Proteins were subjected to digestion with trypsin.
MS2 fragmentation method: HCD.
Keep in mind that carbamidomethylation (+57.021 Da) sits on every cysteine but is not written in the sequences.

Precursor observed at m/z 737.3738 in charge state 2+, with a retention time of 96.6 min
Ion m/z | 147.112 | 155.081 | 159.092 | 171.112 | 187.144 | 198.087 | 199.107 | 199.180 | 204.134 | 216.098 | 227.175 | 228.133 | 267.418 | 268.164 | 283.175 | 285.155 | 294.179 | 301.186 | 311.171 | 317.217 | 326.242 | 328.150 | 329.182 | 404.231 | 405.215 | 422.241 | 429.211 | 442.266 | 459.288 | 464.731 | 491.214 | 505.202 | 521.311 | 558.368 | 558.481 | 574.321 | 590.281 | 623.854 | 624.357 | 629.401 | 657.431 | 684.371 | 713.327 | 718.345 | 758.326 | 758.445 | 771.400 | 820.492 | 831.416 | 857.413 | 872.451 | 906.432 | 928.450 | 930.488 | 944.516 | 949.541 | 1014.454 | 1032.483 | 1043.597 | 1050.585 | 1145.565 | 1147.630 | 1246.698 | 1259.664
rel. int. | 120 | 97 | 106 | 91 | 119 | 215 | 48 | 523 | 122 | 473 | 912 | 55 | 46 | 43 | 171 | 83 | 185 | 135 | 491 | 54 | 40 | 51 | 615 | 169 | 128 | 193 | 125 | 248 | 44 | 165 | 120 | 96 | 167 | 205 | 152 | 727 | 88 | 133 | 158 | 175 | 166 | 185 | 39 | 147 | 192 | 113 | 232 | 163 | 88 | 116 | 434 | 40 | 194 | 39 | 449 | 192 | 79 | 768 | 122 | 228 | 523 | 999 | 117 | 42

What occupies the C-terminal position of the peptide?
Lysine, K.

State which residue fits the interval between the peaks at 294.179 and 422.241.
The residue mass of glutamine (Q) is 128.059, which matches the gap of 128.062.

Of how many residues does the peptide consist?
12 residues in total.

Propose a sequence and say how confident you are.
- [Carbamyl]-ATILCTSYVQFK	firm, 99%

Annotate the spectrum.
m/z 147.112: y1
m/z 198.087: b2-H2O
m/z 216.098: b2
m/z 294.179: y2
m/z 301.186: a3
m/z 311.171: b3-H2O
m/z 329.182: b3
m/z 404.231: y3-H2O
m/z 405.215: y3-NH3
m/z 422.241: y3
m/z 442.266: b4
m/z 521.311: y4
m/z 684.371: y5
m/z 771.400: y6
m/z 872.451: y7
m/z 1032.483: y8
m/z 1145.565: y9

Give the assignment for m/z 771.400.
m/z 771.400 is identified as y6, representing the last 6 residues (SYVQFK), charge 1+.